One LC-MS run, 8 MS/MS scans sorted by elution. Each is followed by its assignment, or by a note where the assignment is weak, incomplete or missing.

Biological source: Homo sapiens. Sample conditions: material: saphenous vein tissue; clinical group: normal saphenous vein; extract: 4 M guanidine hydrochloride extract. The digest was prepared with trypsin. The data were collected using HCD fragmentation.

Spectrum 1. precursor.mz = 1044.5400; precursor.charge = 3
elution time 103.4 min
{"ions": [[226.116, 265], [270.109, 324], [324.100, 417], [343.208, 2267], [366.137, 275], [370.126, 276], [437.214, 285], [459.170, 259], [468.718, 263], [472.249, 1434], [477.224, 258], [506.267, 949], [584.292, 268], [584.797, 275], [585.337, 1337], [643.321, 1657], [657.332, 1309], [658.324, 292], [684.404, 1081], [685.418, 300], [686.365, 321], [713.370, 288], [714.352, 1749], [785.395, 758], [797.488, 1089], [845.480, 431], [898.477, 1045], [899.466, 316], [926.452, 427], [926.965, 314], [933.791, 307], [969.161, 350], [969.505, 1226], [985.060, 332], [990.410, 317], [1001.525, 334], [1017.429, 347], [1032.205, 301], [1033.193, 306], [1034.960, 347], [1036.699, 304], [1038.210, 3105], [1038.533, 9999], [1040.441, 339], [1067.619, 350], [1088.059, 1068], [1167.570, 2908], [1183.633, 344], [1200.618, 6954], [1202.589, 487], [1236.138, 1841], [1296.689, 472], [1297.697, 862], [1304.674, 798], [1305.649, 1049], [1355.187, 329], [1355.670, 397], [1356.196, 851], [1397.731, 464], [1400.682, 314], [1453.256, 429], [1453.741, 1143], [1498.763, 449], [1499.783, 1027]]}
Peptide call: QPPVTHAPQPLLPGSVRPLPC[Carbamidomethyl]GPQEAAC[Carbamidomethyl]R at M+1
How sure: probable, 90%
Annotation: 226.116 b2, 343.208 SVR internal, 477.224 y4, 506.267 b5-NH3, 643.321 b6-NH3, 713.370 b7-H2O, 714.352 b7-NH3, 926.452 y17(2+), 985.060 b19-NH3(2+), 1001.525 y28(3+), 1038.210 prec-H2O(3+), 1038.533 prec-NH3(3+), 1088.059 y20(2+), 1200.618 y22(2+), 1236.138 y23(2+), 1304.674 y24(2+), 1355.187 y25(2+), 1453.256 y27(2+)

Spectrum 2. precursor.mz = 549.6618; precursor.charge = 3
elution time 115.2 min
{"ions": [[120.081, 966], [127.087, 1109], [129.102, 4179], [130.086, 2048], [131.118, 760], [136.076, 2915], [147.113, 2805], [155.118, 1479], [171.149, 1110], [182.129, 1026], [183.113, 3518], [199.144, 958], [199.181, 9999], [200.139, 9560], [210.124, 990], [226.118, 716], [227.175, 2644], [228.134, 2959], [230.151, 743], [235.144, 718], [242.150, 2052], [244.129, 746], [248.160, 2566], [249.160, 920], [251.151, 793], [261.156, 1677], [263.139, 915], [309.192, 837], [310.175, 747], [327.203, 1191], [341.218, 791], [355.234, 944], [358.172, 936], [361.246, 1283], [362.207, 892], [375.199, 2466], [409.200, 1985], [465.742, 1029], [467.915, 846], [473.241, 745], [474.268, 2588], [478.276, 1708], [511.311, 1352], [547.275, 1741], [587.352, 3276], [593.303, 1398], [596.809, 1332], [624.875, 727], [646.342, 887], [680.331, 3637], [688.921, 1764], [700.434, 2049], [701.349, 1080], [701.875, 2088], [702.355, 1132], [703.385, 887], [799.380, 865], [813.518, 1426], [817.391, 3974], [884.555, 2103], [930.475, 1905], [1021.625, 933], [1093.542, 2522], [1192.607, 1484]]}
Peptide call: [Carbamyl]-NLKNLHALILVNNK
How sure: probable, 95%
Annotation: 129.102 y1-H2O, 130.086 y1-NH3, 147.113 y1, 244.129 y2-NH3, 261.156 y2, 327.203 LVN internal, 358.172 y3-NH3, 375.199 y3, 474.268 y4, 511.311 y9(2+), 587.352 y5, 624.875 y11(2+), 688.921 y12(2+), 700.434 y6, 813.518 y7, 884.555 y8, 1021.625 y9

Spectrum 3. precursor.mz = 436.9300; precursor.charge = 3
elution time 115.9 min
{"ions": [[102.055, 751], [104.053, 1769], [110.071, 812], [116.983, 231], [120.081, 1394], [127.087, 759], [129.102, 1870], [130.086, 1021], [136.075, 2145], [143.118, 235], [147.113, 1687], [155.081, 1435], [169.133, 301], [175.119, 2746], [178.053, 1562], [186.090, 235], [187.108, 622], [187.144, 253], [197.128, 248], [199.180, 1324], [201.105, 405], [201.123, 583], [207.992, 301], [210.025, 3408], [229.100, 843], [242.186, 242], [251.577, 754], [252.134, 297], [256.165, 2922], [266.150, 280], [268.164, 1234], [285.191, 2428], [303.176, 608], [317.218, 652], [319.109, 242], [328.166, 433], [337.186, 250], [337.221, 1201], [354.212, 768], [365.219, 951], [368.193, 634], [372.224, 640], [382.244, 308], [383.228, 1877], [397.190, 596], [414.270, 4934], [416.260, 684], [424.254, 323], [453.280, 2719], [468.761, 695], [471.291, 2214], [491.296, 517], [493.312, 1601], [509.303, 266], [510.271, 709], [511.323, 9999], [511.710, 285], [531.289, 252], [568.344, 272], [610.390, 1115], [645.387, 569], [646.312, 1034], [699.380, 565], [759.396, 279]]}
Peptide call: [Carbamyl]-LKSVPMVPPGIK
How sure: secure, 99%
Annotation: 104.053 immonium M, 127.087 PG-CO internal, 129.102 a1, 130.086 y1-NH3, 147.113 y1, 155.081 PG internal, 169.133 VP-CO internal, 187.108 SV internal, 197.128 VP internal, 201.105 PM-CO internal, 229.100 PM internal, 242.186 y2-H2O, 252.134 PPG internal, 256.165 y5(2+), 268.164 b2-NH3, 285.191 b2, 317.218 y3, 328.166 VPM internal, 354.212 b3-H2O, 365.219 PPGI internal, 372.224 b3, 414.270 y4, 453.280 b4-H2O, 471.291 b4, 511.323 y5, 568.344 b5, 610.390 y6, 699.380 b6

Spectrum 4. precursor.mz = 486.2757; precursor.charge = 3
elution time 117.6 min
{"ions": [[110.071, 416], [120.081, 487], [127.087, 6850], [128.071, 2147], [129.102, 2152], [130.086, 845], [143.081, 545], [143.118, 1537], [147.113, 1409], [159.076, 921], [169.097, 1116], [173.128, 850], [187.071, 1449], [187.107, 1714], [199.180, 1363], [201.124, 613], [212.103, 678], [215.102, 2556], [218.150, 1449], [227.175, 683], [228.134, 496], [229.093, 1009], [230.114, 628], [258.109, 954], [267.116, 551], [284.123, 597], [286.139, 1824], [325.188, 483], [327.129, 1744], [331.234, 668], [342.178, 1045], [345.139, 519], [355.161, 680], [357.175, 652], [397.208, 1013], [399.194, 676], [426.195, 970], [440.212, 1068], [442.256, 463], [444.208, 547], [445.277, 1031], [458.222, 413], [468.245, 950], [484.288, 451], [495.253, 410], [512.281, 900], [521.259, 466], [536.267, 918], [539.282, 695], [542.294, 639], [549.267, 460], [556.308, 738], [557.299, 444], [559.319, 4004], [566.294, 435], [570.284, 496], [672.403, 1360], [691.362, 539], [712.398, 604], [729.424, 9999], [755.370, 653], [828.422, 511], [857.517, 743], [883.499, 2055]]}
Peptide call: VDAASLK[Carbamyl]GLNNLAK
How sure: secure, 98%
Annotation: 129.102 y1-H2O, 130.086 y1-NH3, 143.081 AA internal, 147.113 y1, 159.076 AS internal, 187.071 DA internal, 187.107 a2, 201.124 y2-NH3, 212.103 AAS-H2O internal, 215.102 b2, 218.150 y2, 228.134 LN internal, 229.093 NN internal, 230.114 AAS internal, 258.109 DAA internal, 286.139 b3, 331.234 y3, 342.178 LNN internal, 345.139 DAAS internal, 357.175 b4, 426.195 b5-H2O, 442.256 y8-NH3(2+), 444.208 b5, 445.277 y4, 539.282 b6-H2O, 542.294 y5-NH3, 559.319 y5, 672.403 y6, 712.398 y7-NH3, 729.424 y7, 883.499 y8-NH3

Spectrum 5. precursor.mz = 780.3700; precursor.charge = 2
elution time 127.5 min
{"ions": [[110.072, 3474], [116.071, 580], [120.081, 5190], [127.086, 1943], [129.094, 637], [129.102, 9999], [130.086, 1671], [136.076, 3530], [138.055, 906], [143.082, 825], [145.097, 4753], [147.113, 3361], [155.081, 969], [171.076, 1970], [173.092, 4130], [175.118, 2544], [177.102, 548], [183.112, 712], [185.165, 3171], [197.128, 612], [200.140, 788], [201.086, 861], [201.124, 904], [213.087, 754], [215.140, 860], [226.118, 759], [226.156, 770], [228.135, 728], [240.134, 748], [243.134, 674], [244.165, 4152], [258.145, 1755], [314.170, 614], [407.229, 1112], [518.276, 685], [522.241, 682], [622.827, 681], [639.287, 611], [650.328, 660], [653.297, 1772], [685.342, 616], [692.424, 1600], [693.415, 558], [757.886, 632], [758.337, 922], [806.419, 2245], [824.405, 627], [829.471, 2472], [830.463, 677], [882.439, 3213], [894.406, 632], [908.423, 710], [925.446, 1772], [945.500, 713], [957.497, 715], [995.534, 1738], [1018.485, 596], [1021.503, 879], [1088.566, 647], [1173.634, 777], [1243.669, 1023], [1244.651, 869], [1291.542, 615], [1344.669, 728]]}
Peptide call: [Carbamyl]-TASDFITKMDYPK
How sure: favoured, 70%
Could also be: TASDFITK[Carbamyl]MDYPK - outside chance, 30%
Same sequence; the site is what is uncertain.
Annotation under the best match: 120.081 immonium F, 129.102 y1-H2O, 130.086 y1-NH3, 136.076 immonium Y, 147.113 y1, 226.156 y2-H2O, 244.165 y2, 407.229 y3, 653.297 y5, 882.439 y7, 995.534 y8

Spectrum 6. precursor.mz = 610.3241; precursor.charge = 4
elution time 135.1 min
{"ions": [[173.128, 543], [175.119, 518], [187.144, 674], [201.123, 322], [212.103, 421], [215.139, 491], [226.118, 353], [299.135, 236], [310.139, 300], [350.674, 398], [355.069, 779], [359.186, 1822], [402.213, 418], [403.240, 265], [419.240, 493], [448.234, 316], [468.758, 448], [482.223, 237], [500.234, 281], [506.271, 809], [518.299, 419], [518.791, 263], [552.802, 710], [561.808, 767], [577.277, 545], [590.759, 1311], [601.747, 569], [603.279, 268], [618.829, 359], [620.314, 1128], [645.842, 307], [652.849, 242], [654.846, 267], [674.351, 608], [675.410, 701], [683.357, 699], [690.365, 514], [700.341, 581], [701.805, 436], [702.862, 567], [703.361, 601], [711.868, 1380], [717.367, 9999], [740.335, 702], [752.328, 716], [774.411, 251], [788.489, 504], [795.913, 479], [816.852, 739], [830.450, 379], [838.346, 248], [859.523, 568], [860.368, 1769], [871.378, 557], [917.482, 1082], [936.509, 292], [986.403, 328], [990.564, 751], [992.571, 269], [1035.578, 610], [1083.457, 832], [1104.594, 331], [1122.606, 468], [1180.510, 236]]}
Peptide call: [Carbamyl]-KPVKHTAMVSWGGVSIPNSPFR
How sure: secure, 99%
Annotation: 173.128 SI-CO internal, 175.119 y1, 201.123 SI internal, 212.103 PN internal, 299.135 PNS internal, 350.674 y6-NH3(2+), 359.186 y6(2+), 402.213 y3-NH3, 403.240 b7(2+), 419.240 y3, 468.758 b8(2+), 506.271 y4, 552.802 b10-H2O(2+), 561.808 b10(2+), 620.314 y5, 645.842 b11-H2O(2+), 654.846 b11(2+), 674.351 b12-H2O(2+), 683.357 b12(2+), 700.341 y6-NH3, 702.862 b13-H2O(2+), 703.361 b13-NH3(2+), 711.868 b13(2+), 717.367 y6, 795.913 b15-H2O(2+), 830.450 y7, 917.482 y8, 936.509 b8, 1035.578 b9, 1104.594 b10-H2O, 1122.606 b10

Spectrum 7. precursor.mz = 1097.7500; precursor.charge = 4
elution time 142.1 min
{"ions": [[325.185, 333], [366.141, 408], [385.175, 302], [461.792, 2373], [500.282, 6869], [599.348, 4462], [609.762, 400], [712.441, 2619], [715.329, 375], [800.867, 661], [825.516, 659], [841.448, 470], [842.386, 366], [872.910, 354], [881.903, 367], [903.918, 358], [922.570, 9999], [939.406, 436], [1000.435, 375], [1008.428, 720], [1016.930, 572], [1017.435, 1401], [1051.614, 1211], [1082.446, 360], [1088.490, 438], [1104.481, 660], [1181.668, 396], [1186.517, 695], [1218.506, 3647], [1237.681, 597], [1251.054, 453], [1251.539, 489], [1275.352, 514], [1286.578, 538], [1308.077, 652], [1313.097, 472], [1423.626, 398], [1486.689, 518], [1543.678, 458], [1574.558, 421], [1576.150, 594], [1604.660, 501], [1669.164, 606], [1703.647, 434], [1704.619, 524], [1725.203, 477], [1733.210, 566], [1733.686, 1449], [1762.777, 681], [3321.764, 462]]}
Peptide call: VRAEGQSC[Carbamidomethyl]ESNPN[Deamidated]LGYPC[Carbamidomethyl]NHVMLSC[Carbamidomethyl]C[Carbamidomethyl]EGEEPLIVPEVR
How sure: uncertain, 50%
Could also be: VRAEGQSC[Carbamidomethyl]ESNPNLGYPC[Carbamidomethyl]N[Deamidated]HVMLSC[Carbamidomethyl]C[Carbamidomethyl]EGEEPLIVPEVR - outside chance, 35%
Same sequence; the site is what is uncertain.
Annotation under the best match: 461.792 y8(2+), 500.282 y4, 599.348 y5, 609.762 b11(2+), 712.441 y6, 800.867 b15(2+), 825.516 y7, 922.570 y8, 1000.435 b9-NH3, 1017.435 b9, 1051.614 y9, 1104.481 b10, 1218.506 b11, 1237.681 y11, 1251.539 b22(2+), 1308.077 b23(2+), 1313.097 y22(2+), 1543.678 b14, 1576.150 b27(2+), 1604.660 b28(2+), 1669.164 b29(2+), 1725.203 b30-NH3(2+), 1733.686 b30(2+)

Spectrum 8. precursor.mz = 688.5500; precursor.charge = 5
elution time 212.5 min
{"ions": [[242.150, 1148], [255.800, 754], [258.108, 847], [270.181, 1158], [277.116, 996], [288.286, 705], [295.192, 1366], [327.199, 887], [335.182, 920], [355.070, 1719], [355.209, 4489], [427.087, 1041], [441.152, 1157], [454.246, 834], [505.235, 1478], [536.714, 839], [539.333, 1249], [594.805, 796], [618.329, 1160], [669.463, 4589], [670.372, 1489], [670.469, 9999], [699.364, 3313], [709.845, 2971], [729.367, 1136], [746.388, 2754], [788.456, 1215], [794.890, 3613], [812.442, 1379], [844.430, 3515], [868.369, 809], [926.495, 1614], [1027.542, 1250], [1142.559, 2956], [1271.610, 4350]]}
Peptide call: FQSAAIGALQEASEAYLVGLFEDTNLC[Carbamidomethyl]AIHAK at M+1
How sure: probable, 90%
Annotation: 242.150 LQ internal, 258.108 QE internal, 270.181 LVG internal, 355.209 y3, 505.235 b5, 539.333 y5, 618.329 b6, 699.364 y6, 709.845 y12(2+), 729.367 b8-NH3, 746.388 b8, 794.890 y14(2+), 812.442 y7, 844.430 y15(2+), 926.495 y8, 1027.542 y9, 1142.559 y10, 1271.610 y11